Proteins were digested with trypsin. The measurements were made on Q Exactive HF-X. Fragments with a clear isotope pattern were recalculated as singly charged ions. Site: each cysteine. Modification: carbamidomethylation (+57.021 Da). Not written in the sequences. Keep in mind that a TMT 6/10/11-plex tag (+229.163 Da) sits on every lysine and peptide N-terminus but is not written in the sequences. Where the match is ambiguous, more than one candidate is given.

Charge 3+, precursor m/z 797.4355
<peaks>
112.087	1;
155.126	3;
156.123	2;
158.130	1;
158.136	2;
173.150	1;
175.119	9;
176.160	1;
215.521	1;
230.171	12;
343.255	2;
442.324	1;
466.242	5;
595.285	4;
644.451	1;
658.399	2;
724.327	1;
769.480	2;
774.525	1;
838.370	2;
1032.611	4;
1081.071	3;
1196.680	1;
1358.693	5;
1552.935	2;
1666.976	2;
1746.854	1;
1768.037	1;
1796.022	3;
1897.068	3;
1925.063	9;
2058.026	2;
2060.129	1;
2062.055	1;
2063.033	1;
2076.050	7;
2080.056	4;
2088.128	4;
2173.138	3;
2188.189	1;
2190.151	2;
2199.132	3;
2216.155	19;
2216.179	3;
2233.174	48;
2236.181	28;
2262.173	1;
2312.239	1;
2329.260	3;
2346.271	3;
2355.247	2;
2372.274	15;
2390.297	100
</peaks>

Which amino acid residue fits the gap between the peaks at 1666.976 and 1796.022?
Taking the difference yields 129.046, in agreement with glutamate (E), residue mass 129.043.

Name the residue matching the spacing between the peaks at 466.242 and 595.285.
The two peaks differ by 129.043; this matches glutamate (E), residue mass 129.043.

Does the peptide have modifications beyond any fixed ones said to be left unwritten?
Nope.

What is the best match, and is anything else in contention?
GKSATEYKNEEYQR, 99%

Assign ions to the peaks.
175.119 is y1, 466.242 is y3, 595.285 is y4, 724.327 is y5, 838.370 is y6, 1358.693 is y8, 1746.854 is y12, 644.451 is b2, 1032.611 is b6, 1552.935 is b8, 1666.976 is b9, 1796.022 is b10, 1925.063 is b11, 2088.128 is b12, 2216.179 is b13, 1897.068 is a11, 2060.129 is a12, 2188.189 is a13, 2390.297 is prec, 112.087 is imm(R-NH3), 230.171 is whole tag